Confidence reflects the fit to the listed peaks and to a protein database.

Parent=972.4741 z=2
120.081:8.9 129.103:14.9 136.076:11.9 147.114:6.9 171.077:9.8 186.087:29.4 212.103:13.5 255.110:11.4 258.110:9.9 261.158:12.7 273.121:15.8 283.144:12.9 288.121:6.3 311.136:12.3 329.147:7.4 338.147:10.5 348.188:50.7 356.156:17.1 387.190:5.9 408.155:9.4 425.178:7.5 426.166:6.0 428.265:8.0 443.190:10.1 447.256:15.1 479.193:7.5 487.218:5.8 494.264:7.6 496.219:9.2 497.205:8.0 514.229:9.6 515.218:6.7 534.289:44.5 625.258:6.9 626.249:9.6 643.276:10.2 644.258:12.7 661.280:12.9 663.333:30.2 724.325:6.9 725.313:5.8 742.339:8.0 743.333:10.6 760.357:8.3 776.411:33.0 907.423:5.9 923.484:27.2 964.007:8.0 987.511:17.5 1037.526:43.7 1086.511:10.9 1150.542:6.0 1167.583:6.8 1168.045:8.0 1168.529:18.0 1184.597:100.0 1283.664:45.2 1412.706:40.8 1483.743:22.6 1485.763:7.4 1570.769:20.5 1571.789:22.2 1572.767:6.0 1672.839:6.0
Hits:
1. ANSTSAEVFNFLESVSNK: 99%
PTMs: none | Theoretical neutral mass: 1942.9272 Da | Precursor error: +3.3 ppm | Explained intensity: 68% | Bond coverage: 16 of 17 | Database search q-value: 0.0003 | From protein: Aconitate hydratase A (Celly_0466, F0R9H9) | Location: 111-128 | Taxon: Cellulophaga lytica | Peptide ends: one end was not made by the enzyme | Residues whose order the peaks leave open: A1-N2
Peak assignments: 147.114 is y1, 261.158 is y2, 348.188 is y3, 447.256 is y4, 534.289 is y5, 663.333 is y6, 776.411 is y7, 923.484 is y8, 1037.526 is y9, 1184.597 is y10, 1283.664 is y11, 1412.706 is y12, 1483.743 is y13, 1570.769 is y14, 186.087 is b2, 273.121 is b3, 661.280 is b7, 907.423 is b9, 1168.529 is b11, 129.103 is y1-18, 255.110 is b3-18, 356.156 is b4-18, 443.190 is b5-18, 514.229 is b6-18, 644.258 is b7-17, 742.339 is b8-18, 288.121 is internal SAE, 387.190 is internal SAEV, 120.081 is Imm-F

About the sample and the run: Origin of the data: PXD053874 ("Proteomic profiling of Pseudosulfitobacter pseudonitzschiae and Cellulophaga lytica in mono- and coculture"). Organisms in this study: Cellulophaga lytica and Pseudosulfitobacter pseudonitzschiae. The sample: material: cells from agar colonies; medium: RMAR agar (1.2% agar). Cleavage enzyme: trypsin. Instrument: Orbitrap Exploris 480, HCD.